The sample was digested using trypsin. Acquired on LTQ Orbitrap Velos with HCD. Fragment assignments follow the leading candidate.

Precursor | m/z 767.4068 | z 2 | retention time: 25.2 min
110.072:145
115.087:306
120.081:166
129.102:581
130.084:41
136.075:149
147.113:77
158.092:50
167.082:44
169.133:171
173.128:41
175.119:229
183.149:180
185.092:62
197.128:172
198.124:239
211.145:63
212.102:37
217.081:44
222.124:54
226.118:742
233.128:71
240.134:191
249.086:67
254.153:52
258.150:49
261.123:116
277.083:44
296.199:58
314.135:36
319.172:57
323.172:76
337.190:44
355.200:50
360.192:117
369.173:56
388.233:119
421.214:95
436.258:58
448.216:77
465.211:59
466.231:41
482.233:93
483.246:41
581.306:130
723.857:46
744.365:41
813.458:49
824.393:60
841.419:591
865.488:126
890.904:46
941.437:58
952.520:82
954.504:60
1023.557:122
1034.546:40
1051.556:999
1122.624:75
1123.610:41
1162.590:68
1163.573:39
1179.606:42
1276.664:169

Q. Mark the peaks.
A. y1 = 175.119; y3 = 319.172; y4 = 482.233; y5 = 581.306; y6 = 744.365; y7 = 841.419; y7(2+) = 421.214; y8 = 954.504; y9 = 1051.556; y10 = 1179.606; y11 = 1276.664; b2 = 258.150; b3 = 355.200; y1-NH3 = 158.092; y4-NH3 = 465.211; y7-NH3 = 824.393; y10-NH3 = 1162.590; b2-H2O = 240.134; b3-H2O = 337.190; b4-NH3 = 466.231; internal PI-CO = 183.149; internal PQ-CO = 198.124; internal PI = 211.145; internal PQ = 226.118; internal PY-CO = 233.128; internal PY = 261.123; internal PQP = 323.172; internal PYV = 360.192; internal PQPI = 436.258; imm(Y) = 136.075

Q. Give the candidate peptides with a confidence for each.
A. EKPQPIPYVYGSR
ID confidence: secure
Not ruled out: none close